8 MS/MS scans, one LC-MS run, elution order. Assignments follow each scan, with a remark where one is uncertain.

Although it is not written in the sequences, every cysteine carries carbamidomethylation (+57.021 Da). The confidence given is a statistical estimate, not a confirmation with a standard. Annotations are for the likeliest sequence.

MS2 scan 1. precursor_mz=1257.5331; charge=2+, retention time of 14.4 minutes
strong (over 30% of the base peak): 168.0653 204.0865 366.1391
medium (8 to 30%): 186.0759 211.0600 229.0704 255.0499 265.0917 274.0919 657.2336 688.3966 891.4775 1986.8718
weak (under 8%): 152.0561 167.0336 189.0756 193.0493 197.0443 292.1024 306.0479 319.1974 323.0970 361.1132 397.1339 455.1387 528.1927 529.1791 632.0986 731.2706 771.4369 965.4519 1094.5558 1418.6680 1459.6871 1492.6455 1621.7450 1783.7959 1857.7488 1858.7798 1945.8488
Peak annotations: -
Candidate sequences: no peptide assigned

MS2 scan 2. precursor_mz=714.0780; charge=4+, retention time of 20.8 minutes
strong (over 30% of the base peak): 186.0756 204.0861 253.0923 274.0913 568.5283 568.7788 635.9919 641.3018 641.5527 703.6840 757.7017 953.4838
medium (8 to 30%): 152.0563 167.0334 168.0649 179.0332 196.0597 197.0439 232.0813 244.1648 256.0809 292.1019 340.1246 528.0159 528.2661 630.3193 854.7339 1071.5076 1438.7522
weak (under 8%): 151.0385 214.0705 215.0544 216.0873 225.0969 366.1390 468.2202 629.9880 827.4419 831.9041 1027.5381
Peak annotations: -
Candidate sequences: no reliable match

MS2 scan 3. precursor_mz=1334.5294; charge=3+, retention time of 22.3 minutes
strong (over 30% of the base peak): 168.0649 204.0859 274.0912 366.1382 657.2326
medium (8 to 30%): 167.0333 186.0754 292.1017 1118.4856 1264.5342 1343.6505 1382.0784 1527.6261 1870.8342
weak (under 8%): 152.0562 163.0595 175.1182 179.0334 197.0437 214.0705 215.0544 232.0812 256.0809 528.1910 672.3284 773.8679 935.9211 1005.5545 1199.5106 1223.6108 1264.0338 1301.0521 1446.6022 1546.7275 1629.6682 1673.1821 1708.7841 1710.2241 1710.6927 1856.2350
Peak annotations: -
Candidate sequences: unknown

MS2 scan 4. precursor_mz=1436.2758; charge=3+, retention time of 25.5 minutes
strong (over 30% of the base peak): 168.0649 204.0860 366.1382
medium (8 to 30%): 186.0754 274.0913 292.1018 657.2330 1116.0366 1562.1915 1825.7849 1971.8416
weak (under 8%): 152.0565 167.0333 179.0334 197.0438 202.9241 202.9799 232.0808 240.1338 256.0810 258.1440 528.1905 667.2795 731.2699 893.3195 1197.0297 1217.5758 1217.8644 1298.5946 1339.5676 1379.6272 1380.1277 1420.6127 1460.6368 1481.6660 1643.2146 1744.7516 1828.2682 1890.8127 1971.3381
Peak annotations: -
Candidate sequences: no peptide assigned

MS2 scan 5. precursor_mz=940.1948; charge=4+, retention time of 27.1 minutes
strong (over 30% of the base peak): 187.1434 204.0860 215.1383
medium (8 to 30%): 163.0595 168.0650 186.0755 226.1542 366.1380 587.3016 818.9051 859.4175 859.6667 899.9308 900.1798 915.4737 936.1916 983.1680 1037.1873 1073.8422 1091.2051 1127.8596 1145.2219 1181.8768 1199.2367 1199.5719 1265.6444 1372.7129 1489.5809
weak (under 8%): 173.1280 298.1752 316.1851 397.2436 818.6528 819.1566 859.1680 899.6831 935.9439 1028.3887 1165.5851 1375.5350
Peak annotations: -
Candidate sequences: no peptide assigned

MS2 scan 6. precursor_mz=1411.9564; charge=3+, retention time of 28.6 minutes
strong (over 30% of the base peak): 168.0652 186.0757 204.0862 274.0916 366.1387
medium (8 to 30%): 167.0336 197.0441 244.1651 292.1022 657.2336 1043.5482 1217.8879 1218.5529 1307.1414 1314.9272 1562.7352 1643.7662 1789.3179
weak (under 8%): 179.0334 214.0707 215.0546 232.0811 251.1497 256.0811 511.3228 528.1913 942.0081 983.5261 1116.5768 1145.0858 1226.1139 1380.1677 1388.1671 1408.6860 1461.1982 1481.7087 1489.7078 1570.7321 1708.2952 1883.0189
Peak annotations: -
Candidate sequences: no peptide assigned

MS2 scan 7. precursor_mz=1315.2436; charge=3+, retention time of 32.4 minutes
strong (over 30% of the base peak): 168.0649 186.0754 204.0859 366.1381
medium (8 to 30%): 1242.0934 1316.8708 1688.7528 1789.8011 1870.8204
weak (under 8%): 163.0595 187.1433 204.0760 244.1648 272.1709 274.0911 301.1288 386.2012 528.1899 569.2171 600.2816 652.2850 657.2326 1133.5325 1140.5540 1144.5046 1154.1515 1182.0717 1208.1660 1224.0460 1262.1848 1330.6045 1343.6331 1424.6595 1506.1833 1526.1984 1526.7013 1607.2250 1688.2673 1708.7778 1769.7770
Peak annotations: 168.0649 [HexNAc-2H2O oxonium] | 186.0754 [HexNAc-H2O oxonium] | 187.1433 [a2] | 204.0859 [HexNAc oxonium] | 272.1709 [y2] | 366.1381 [HexHexNAc oxonium] | 386.2012 [b4] | 528.1899 [Hex2HexNAc oxonium] | 652.2850 [y5] | 1140.5540 [Y0++] | 1144.5046 [y9] | 1242.0934 [Y1++] | 1330.6045 [y11] | 1343.6331 [Y2++] | 1424.6595 [Y3++]
Candidate sequences:
1. TINGIHSNISVSYLEGCYPR with an N-glycan of about 1664 Da, composition not settled: 0.90

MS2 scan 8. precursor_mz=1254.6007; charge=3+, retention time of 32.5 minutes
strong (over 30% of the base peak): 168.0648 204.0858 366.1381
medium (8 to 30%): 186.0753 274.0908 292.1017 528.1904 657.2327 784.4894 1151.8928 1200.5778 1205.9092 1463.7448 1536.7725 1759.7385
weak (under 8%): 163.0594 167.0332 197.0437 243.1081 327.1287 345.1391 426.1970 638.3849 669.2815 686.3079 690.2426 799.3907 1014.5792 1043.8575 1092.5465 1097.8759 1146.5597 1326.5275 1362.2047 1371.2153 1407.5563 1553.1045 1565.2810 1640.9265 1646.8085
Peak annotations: 168.0648 [HexNAc-2H2O oxonium] | 186.0753 [HexNAc-H2O oxonium] | 204.0858 [HexNAc oxonium] | 243.1081 [int. NQ] | 327.1287 [b4-H2O] | 345.1391 [b4] | 366.1381 [HexHexNAc oxonium] | 426.1970 [b5-H2O] | 528.1904 [Hex2HexNAc oxonium] | 638.3849 [int. PAKLEV] | 669.2815 [b7-NH3] | 686.3079 [b7] | 784.4894 [y7] | 799.3907 [b8] | 1014.5792 [y9] | 1043.8575 [Y2+++] | 1092.5465 [Y2+Fuc+++] | 1097.8759 [Y3+++] | 1151.8928 [Y4+++] | 1205.9092 [Y5+++] | 1362.2047 [Y0++] | 1463.7448 [Y1++] | 1536.7725 [Y1+Fuc++] | 1565.2810 [Y2++]
Candidate sequences:
1. ADGTVNQIEGEATPVNLTEPAKLEVK with an N-glycan of about 1038 Da, composition not settled: 0.90

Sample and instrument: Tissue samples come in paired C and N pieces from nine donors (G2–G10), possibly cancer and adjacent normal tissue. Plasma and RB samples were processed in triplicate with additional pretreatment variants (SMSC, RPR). Proteins were subjected to digestion with trypsin. Fragmented by HCD.